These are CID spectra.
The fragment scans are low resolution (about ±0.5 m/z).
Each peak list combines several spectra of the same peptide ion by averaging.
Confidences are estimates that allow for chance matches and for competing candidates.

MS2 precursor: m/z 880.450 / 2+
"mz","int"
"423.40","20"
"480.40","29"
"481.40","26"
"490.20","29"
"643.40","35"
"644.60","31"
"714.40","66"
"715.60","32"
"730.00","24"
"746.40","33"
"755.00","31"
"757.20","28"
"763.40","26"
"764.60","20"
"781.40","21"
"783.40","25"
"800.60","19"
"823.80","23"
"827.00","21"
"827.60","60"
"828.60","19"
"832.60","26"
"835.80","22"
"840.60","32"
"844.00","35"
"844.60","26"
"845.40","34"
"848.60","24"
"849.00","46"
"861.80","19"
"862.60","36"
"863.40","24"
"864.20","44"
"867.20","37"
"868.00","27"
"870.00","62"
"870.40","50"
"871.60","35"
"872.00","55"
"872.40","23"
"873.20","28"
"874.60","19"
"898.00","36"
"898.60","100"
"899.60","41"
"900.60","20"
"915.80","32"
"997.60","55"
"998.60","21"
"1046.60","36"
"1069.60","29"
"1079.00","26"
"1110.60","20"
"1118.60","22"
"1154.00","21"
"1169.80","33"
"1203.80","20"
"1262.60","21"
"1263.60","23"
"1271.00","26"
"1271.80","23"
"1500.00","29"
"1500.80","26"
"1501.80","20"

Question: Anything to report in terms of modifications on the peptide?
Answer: Yes (oxidation on M2).

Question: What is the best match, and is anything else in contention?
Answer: LM(ox)NDTTAVALAYGIYK
Confidence: 99%

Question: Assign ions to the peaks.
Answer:
898.60	y8
714.40	y6
827.60	y7
997.60	y9
899.60	y8 13C
1046.60	b10
862.60	b8
643.40	y5
746.40	b7-17
1169.80	y11
715.60	y6 13C
1500.00	y14
490.20	b4
480.40	y4
844.60	b8-18
1271.00	y12
1500.80	y14 13C
763.40	b7
863.40	b8 13C
1271.80	y12 13C
1263.60	b12-17
998.60	y9 13C
1262.60	b12-18
423.40	y3
828.60	y7 13C